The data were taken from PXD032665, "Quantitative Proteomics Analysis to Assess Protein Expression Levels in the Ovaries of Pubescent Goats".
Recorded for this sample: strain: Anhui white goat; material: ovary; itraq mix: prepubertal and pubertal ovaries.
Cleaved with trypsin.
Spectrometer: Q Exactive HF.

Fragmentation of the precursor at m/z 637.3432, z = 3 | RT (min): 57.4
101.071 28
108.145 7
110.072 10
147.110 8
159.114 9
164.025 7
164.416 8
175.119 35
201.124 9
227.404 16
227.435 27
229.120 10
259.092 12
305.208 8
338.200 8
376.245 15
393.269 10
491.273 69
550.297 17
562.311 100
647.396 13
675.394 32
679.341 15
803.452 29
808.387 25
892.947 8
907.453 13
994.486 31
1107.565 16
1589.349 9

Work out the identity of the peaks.
ion	m/z
b(3)	562.311
b(2)	491.273
y(1)	175.119
b(4)	675.394
y(8)	994.486
b(5)	803.452
Imm-Q	101.071
y(6)	808.387
y(4)	550.297
y(9)	1107.565
b(1)	376.245
y(5)	679.341
y(7)	907.453
int. EE	259.092
int. VE	229.120
int. LS	201.124

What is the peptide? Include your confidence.
(itraq8)-ADALQLSVEEFVER - 0.99

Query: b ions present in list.
b1, b2, b3, b4 and b5.

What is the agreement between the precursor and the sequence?
Expected m/z 637.3439; deviation -1.1 ppm.

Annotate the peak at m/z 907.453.
The m/z 907.453 peak is y(7), meaning the last 7 residues (VEEFVER), charge 1+.